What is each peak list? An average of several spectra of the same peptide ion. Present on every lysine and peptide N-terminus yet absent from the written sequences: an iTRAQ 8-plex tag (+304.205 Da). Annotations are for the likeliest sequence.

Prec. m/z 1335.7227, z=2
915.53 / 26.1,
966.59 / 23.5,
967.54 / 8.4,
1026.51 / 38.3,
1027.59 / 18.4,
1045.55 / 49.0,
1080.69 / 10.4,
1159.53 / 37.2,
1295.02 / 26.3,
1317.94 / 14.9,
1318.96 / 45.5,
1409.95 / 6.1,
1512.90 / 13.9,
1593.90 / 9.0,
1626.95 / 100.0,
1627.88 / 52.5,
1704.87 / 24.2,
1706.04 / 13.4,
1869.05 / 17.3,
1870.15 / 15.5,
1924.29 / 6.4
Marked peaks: 915.53 [y8], 966.59 [b6], 967.54 [b6 iso1], 1026.51 [y9-H2O], 1027.59 [y9-H2O iso1], 1159.53 [y10], 1626.95 [b9], 1627.88 [b9 iso1], 1704.87 [y12], 1706.04 [y12 iso1], 1869.05 [b11], 1870.15 [b11 iso1]
Ranking:
* DAAYQIIKDELMLDGNPR (0.90)
Molecular formula: C103[13C]14H192N30[15N]2O36S
Theoretical neutral mass: 2669.4308 Da
Explained intensity: 67%
Bonds covered: 5 of 17
Source protein: Glutamate decarboxylase 2 (GAD2, Q42472)
Protein positions: 39-56
Species: Arabidopsis thaliana

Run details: The sample was sourced from Arabidopsis thaliana. Fragment ions were generated by CID. Fragments were measured at unit resolution, so match them within 0.5 m/z.